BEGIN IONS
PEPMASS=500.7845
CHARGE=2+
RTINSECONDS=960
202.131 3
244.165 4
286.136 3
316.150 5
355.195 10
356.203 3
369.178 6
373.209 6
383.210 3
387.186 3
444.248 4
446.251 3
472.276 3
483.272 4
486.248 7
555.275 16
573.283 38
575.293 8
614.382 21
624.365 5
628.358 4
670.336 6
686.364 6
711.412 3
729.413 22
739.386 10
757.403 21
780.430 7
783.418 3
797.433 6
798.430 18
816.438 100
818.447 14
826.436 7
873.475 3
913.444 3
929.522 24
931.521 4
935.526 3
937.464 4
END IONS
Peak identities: 244.165 -> y2 +PK | 373.209 -> y3 +E | 614.382 -> y5 +IK | 729.413 -> y6 +D | 816.438 -> y7 +S | 929.522 -> y8 +L | 387.186 -> b4 | 628.358 -> b6 +IK | 757.403 -> b7 +E | 355.195 -> y3-H2O | 711.412 -> y6-H2O | 356.203 -> y6-H2O^2 | 798.430 -> y7-H2O | 369.178 -> b4-H2O | 739.386 -> b7-H2O | 316.150 -> internal LSD
Leading candidate: ALSDIKEPK, probability 99%
Theoretical neutral mass: 999.5601 Da; Mass error: -5.6 ppm; Explained intensity: 62%; Backbone bonds with an ion: 6 of 8; Neutral mass: 999.554 Da; Residues the ladder does not order: I5-K6, P8-K9

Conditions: Proteolysis was carried out with trypsin. The measurements were made on timsTOF Pro.